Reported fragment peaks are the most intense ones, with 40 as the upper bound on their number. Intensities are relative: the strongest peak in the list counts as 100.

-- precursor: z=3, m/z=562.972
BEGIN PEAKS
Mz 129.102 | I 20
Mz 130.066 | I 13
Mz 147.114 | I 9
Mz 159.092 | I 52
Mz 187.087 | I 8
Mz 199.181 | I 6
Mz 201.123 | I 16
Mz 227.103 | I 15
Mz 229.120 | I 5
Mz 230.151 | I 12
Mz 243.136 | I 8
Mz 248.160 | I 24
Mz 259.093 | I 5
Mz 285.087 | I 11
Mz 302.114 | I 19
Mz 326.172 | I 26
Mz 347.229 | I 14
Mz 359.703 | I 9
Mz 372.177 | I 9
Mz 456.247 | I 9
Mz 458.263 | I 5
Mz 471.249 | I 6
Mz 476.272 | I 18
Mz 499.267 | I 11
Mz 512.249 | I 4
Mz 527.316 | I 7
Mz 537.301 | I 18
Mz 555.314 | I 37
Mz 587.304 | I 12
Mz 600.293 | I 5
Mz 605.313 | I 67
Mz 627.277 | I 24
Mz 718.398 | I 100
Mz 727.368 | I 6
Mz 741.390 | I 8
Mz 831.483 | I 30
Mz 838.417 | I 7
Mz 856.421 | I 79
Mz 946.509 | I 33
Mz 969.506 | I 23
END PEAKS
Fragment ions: y1 (147.11), y2 (248.16), y3 (347.23), y4 (476.27), y5 (605.31), y6 (718.40), y6²⁺ (359.70), y7 (831.48), y8 (946.51), b2 (230.15), b4 (456.25), b5 (555.31), b6 (741.39), b7 (856.42), b8 (969.51), y1-H2O (129.10), y4-H2O (458.26), y5-H2O (587.30), b5-H2O (537.30), b7-H2O (838.42), a5 (527.32), VT internal (201.12), PE internal (227.10), EV internal (229.12), LE internal (243.14), EE internal (259.09), WD internal (302.11), PEV internal (326.17), LEE internal (372.18), PEVW internal (512.25), PEVWD internal (627.28), imm(W) (159.09)
Match: KTPEVWDILEEVTK
Match probability: 0.99
Close rivals: n/a
Molecular formula: C77H123N17O25; Backbone bonds with an ion: 11 of 13; From protein: DNA-directed RNA polymerase subunit beta' (rpoC, B2UQY1); Organism: Akkermansia muciniphila; Neutral mass: 1685.894 Da

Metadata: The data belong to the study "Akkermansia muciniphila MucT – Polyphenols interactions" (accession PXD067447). The sample analysed here came from Akkermansia muciniphila ATCC BAA-835. Sample details: strain: MucT (ATCC BAA-835); material: cells; medium: basal medium; treatment: vehicle control; time: 12 h. Proteins were digested with trypsin. Mass spectrometer Orbitrap Exploris 480, fragmentation HCD.